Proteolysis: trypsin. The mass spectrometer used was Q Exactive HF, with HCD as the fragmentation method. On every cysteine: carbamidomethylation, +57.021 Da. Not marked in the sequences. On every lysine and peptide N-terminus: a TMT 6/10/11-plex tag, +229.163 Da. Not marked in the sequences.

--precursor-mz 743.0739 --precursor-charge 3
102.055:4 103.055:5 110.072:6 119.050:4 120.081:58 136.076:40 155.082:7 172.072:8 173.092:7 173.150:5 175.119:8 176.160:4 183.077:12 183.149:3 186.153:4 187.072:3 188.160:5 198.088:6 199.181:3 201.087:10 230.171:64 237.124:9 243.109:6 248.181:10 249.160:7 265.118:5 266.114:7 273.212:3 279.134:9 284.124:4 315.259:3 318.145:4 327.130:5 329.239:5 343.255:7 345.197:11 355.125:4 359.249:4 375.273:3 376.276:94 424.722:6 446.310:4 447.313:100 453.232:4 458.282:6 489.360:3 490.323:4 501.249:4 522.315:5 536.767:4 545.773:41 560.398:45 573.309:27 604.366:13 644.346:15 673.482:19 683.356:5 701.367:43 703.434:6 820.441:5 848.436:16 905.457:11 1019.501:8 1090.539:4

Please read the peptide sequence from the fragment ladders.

The 3+ precursor ion, m/z 743.0739, has neutral mass 2226.200 Da.

y ladder as read from the C-terminus, with water plus a proton (19.018) as the base:
y1 376.276: +357.258 = K(+229.16)
y2 447.313: +71.037 = A
y3 560.398: +113.085 = L/I
y4 673.482: +113.084 = L/I
Final y -> MH+: 1553.73 = a gap that this step does not resolve

b ladder, read from the N-terminal end, beginning with a proton (1.007):
b1 345.197: +344.190 = D with the terminal +229.16
b2 458.282: +113.085 = L/I
b3 573.309: +115.027 = D
b4 644.346: +71.037 = A
b5 701.367: +57.021 = G
b6 848.436: +147.069 = F
b7 905.457: +57.021 = G
b8 1019.501: +114.044 = N
b9 1090.539: +71.038 = A

Between the cleavages of b 1090.539 and y 673.482, by the precursor mass: 464.19 = a gap that this step does not resolve

What the steps support is DLDAGFGNA<gap 464.19>LLAK; they leave the rest open. L is written for L/I.

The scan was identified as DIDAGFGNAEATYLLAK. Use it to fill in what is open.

464.19 Da is EATY, whose residues add up to 464.191.
Its calculated mass is 2226.194 Da, and the precursor gives 2226.200.

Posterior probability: 0.99
Ion assignments: 102.055 [Imm-E] | 120.081 [Imm-F] | 136.076 [Imm-Y] | 155.082 [internal AT-H2O] | 172.072 [internal GN] | 173.092 [internal AT] | 183.077 [internal AE-H2O] | 187.072 [internal DA] | 201.087 [internal AE] | 230.171 [cleaved tag] | 237.124 [internal TY-CO] | 243.109 [internal GNA] | 265.118 [internal TY] | 345.197 [b1+] | 359.249 [y1-NH3+] | 376.276 [y1+] | 447.313 [y2+] | 458.282 [b2+] | 560.398 [y3+] | 573.309 [b3+] | 644.346 [b4+] | 673.482 [y4+] | 683.356 [b5-H2O+] | 701.367 [b5+] | 820.441 [a6+] | 848.436 [b6+] | 905.457 [b7+] | 1019.501 [b8+] | 1090.539 [b9+]